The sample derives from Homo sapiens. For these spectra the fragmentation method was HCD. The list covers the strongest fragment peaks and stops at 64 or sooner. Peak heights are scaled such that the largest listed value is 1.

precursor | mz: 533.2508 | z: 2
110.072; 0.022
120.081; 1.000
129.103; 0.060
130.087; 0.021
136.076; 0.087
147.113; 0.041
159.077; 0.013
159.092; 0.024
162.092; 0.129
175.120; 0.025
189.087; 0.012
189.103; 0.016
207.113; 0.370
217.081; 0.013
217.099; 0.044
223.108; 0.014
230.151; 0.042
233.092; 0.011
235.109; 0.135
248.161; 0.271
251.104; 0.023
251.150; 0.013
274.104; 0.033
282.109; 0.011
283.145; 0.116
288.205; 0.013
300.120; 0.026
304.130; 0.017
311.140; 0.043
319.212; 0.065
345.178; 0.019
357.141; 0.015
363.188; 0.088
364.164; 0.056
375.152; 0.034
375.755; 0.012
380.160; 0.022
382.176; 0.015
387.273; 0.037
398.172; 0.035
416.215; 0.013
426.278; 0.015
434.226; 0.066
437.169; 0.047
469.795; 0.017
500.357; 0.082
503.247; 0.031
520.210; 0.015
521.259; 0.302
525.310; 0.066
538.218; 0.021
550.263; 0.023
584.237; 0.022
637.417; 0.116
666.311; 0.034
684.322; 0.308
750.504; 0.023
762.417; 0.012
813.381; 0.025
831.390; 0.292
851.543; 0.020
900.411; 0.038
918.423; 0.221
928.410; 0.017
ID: FSFYSADTK
How sure: high, 99%
Mods: none
Calculated mass: 1064.4815 Da
Explained intensity: 82%
Cleavages seen: 8 of 8
From protein: Kinesin-like protein KIF16B (KIF16B, Q96L93)
Residues: 60-68
Measured neutral mass: 1064.487 Da
Residues the ladder does not order: none
Annotation:
| m/z | ion |
|---|---|
| 120.081 | imm. F |
| 129.103 | y(1)-H2O+ |
| 130.087 | y(1)-NH3+ |
| 136.076 | imm. Y |
| 147.113 | y(1)+ |
| 159.077 | int SA |
| 189.087 | int DT-CO |
| 207.113 | a(2)+ |
| 217.081 | int DT |
| 217.099 | b(2)-H2O+ |
| 223.108 | int YS-CO |
| 230.151 | y(2)-H2O+ |
| 233.092 | int YS-H2O |
| 235.109 | b(2)+ |
| 248.161 | y(2)+ |
| 251.104 | int YS |
| 274.104 | int SAD |
| 283.145 | int FY-CO |
| 311.140 | int FY |
| 345.178 | y(3)-H2O+ |
| 363.188 | y(3)+ |
| 364.164 | b(3)-H2O+ |
| 375.152 | int SADT |
| 380.160 | int SFY-H2O |
| 382.176 | b(3)+ |
| 398.172 | int SFY |
| 416.215 | y(4)-H2O+ |
| 434.226 | y(4)+ |
| 437.169 | int YSAD |
| 503.247 | y(5)-H2O+ |
| 521.259 | y(5)+ |
| 666.311 | y(6)-H2O+ |
| 684.322 | y(6)+ |
| 813.381 | y(7)-H2O+ |
| 831.390 | y(7)+ |
| 900.411 | y(8)-H2O+ |
| 918.423 | y(8)+ |